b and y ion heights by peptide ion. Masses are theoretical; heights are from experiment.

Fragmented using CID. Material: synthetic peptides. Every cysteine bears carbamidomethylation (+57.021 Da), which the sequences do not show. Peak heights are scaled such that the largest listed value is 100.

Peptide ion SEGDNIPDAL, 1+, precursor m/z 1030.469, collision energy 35
318.166 1 y3
389.130 4 b4
415.219 59 y4
503.173 3 b5
528.303 6 y5
616.257 100 b6
642.346 4 y6
713.310 2 b7
757.373 1 y7
814.394 6 y8
828.337 7 b8
899.374 54 b9
943.437 1 y9

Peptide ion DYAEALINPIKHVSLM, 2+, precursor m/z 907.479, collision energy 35
263.142 1 y2
279.098 3 b2
350.135 6 b3
350.174 6 y3
449.243 1 y4
479.177 6 b4
550.214 19 b5
576.334 2 y10^2
586.302 12 y5
663.298 47 b6
668.394 4 y12^2
683.362 49 b12^2
714.397 11 y6
732.896 97 b13^2
732.916 97 y13^2
768.434 6 y14^2
776.383 100 b7
776.412 100 b14^2
827.481 2 y7
832.954 41 b15^2
849.966 7 y15^2
890.425 17 b8
924.534 26 y8
987.478 4 b9
1038.576 37 y9
1100.562 7 b10
1151.661 18 y10
1228.657 7 b11
1264.745 9 y11
1335.782 5 y12
1365.716 2 b12
1464.785 6 b13
1464.824 6 y13
1535.861 1 y14
1551.817 1 b14
1664.901 1 b15

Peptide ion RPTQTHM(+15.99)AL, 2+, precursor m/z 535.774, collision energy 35
203.139 1 y2
242.137 1 b4^2
244.120 1 y4^2
254.161 8 b2
350.174 12 y3
355.209 1 b3
358.673 1 y6^2
361.191 25 b6^2
434.708 100 b7^2
470.227 99 b8^2
483.267 6 b4
487.233 6 y4
584.315 7 b5
588.281 4 y5
716.340 1 y6
721.374 32 b6
817.387 4 y7
868.409 1 b7
914.440 1 y8
939.447 1 b8

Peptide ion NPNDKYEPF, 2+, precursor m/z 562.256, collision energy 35
166.086 5 y1
212.103 5 b2
263.139 100 y2
285.138 1 b5^2
326.146 1 b3
392.182 2 y3
431.190 7 b7^2
441.173 2 b4
456.709 7 y7^2
479.717 23 b8^2
505.235 59 y8^2
555.245 4 y4
569.268 1 b5
683.340 5 y5
732.331 4 b6
798.367 8 y6
861.374 93 b7
912.410 9 y7
958.427 4 b8

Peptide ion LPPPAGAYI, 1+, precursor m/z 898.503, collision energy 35
295.165 1 y2
308.197 1 b3
366.202 1 y3
405.250 1 b4
476.287 2 b5
494.261 1 y5
533.308 2 b6
591.314 4 y6
604.345 15 b7
688.366 100 y7
767.409 23 b8
785.419 37 y8

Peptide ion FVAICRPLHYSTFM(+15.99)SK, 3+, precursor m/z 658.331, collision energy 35
234.145 1 y2
247.144 6 b2
315.152 1 y5^2
318.181 4 b3
374.202 1 b6^2
381.180 1 y3
422.729 1 b7^2
431.265 1 b4
440.199 1 y7^2
479.271 1 b8^2
508.729 3 y8^2
528.249 2 y4
547.800 11 b9^2
565.271 3 y9^2
591.296 1 b5
613.797 3 y10^2
629.296 8 y5
629.332 8 b10^2
672.848 2 b11^2
691.848 3 y11^2
716.328 5 y6
723.372 1 b12^2
747.397 2 b6
771.863 25 y12^2
796.906 3 b13^2
828.405 20 y13^2
844.450 1 b7
863.924 100 y14^2
870.423 2 b14^2
879.392 7 y7
913.458 5 y15^2
913.939 5 b15^2
957.534 3 b8
1016.451 1 y8
1094.593 1 b9
1129.535 1 y9
1226.587 1 y10
1257.656 1 b10
1344.688 1 b11
1382.688 1 y11

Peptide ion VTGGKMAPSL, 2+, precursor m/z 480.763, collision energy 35
201.123 32 b2
219.134 3 y2
222.134 1 b5^2
258.145 1 b3
315.166 1 b4
316.187 46 y3
323.173 1 b7^2
352.194 1 y7^2
371.699 7 b8^2
380.705 1 y8^2
387.224 4 y4
415.215 19 b9^2
431.229 16 y9^2
443.261 4 b5
518.264 2 y5
574.302 3 b6
645.339 49 b7
646.359 15 y6
703.381 4 y7
742.392 8 b8
760.402 100 y8
829.424 15 b9
861.450 11 y9